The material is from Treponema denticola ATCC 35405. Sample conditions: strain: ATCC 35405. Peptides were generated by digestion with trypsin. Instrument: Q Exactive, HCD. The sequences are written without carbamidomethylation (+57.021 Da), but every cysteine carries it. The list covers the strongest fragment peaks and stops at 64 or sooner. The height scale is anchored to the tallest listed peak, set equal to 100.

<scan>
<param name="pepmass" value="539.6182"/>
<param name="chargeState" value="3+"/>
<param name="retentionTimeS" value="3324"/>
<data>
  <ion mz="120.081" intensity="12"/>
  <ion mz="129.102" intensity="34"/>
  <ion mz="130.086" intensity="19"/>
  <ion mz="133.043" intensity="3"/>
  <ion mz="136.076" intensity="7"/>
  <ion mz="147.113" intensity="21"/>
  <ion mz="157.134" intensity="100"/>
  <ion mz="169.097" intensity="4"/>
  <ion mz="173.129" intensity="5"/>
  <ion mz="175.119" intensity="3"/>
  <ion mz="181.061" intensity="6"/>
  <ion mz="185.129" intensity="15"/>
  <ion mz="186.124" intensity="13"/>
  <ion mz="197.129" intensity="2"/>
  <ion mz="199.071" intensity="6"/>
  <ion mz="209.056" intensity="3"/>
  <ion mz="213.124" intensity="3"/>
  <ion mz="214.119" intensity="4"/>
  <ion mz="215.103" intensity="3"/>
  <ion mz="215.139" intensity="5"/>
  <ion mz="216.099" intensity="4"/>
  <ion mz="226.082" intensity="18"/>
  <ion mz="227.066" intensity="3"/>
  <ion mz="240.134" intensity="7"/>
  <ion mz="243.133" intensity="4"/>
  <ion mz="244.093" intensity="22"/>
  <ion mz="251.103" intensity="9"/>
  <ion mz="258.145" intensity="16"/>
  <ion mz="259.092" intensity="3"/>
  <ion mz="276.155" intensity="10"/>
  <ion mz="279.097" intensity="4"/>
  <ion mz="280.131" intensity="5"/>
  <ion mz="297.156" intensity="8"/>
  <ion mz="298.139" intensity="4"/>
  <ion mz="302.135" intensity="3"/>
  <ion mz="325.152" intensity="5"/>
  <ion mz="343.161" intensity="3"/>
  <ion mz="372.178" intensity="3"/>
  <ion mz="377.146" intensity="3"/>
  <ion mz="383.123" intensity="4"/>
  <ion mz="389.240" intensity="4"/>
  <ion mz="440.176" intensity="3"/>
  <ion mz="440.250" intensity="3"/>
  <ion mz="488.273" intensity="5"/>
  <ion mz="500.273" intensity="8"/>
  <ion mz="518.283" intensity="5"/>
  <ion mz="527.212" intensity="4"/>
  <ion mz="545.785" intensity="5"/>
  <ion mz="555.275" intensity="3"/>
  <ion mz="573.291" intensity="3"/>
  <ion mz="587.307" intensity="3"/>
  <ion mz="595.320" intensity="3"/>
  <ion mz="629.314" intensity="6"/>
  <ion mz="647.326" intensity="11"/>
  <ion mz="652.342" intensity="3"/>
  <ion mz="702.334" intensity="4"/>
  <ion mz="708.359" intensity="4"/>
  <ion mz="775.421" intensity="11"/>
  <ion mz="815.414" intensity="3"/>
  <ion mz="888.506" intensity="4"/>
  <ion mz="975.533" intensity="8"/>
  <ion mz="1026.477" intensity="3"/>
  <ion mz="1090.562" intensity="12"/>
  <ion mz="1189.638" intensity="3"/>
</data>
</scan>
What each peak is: a2 157.134; y1-H2O 129.102; int EN 244.093; y1 147.113; y1-NH3 130.086; int EN-H2O 226.082; y2-H2O 258.145; b2 185.129; int NV-CO 186.124; y9 1090.562; y5 647.326; y6 775.421; y2 276.155; y4-H2O 500.273; y8 975.533; y5-H2O 629.314; y4 518.283; y9 2+ 545.785; y8 2+ 488.273; int IE-CO 215.139; int ENV-H2O 325.152; y3 389.240; int IE 243.133; int NV 214.119; y7 888.506; int EN-CO 216.099; int EEI 372.178; y10 2+ 595.320; int EE 259.092; y11 2+ 652.342; int VDS 302.135; y10 1189.638; int ENV 343.161; int VD 215.103
Possible sequences:
* AIENVDSLKEEIEK [very strong, 99%]
Modified residues: none; Formula: C69H117N17O27; Precursor error: +1.4 ppm; Explained intensity: 75%; Bond coverage: 12 of 13; Protein match: Uncharacterized protein (TDE_2293, Q73KC5); Neutral mass: 1615.833 Da